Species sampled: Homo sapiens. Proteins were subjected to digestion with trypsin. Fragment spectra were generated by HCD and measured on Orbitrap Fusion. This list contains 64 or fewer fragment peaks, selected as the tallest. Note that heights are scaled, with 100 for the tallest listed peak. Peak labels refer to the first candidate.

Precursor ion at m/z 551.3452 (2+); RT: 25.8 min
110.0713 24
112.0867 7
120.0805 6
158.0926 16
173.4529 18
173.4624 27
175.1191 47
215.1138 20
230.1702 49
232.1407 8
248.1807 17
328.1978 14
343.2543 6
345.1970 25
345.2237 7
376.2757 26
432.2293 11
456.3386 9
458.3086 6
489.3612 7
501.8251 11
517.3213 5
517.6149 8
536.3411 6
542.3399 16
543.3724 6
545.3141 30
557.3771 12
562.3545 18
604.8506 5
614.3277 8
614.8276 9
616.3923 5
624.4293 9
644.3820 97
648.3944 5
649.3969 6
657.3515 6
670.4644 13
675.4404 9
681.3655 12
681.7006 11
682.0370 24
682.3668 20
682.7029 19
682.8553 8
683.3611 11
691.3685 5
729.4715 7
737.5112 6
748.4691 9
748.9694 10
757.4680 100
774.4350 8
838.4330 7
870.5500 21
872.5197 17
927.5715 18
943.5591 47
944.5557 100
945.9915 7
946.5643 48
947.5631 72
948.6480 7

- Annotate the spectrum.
  175.12 y1
232.14 y2
345.22 y3
458.31 y4
557.38 y5
670.46 y6
345.20 b1
432.23 b2
545.31 b3
644.38 b4
757.47 b5
870.55 b6
927.57 b7
158.09 y1-NH3
215.11 y2-NH3
328.20 y3-NH3
517.32 a3
729.47 a5
542.34 parent-H2O++
112.09 imm(R-NH3)
230.17 whole tag

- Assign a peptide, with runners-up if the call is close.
  1. (+229.16)-DSLVLLGR: 0.99